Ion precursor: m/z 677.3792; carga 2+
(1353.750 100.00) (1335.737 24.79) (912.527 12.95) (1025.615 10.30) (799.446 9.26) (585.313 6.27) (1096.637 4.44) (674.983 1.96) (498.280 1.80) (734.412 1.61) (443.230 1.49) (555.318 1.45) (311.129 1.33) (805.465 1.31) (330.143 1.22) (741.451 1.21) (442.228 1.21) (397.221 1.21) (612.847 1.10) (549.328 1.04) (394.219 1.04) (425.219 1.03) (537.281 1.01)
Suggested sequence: EQALLK(+86.04)SSHVR
Confidence: 90%
Competing matches: none in contention
Mods: hydroxyisobutyrylation on K6 | Formula: C58H100N18O19 | Matched intensity: 79% | Cleavages seen: 6 of 10 | Source protein: Xaa-Pro aminopeptidase 2 (Xpnpep2, B1AVD1) | Taxon: Mus musculus | Precursor neutral mass: 1352.744 Da | Residues the ladder does not order: E1-Q2, S8-R11
Interpreted peaks:
(1353.750 100.00) [p] (1335.737 24.79) [?] (912.527 12.95) [y(7)] (1025.615 10.30) [y(8)] (799.446 9.26) [y(6)] (585.313 6.27) [y(5)] (1096.637 4.44) [y(9)] (674.983 1.96) [?] (498.280 1.80) [y(4)] (734.412 1.61) [?] (443.230 1.49) [?] (555.318 1.45) [b(5)] (311.129 1.33) [?] (805.465 1.31) [?] (330.143 1.22) [?] (741.451 1.21) [?] (442.228 1.21) [b(4)] (397.221 1.21) [?] (612.847 1.10) [?] (549.328 1.04) [?] (394.219 1.04) [y(3)-NH3] (425.219 1.03) [?] (537.281 1.01) [?]

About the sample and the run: Sampled organism(s): Mus musculus. The sample: material: kidney. Proteolysis was carried out with trypsin. The instrument in this experiment was timsTOF Pro. The peak lists were processed by MaxQuant, which moves fragments of known charge to their 1+ m/z.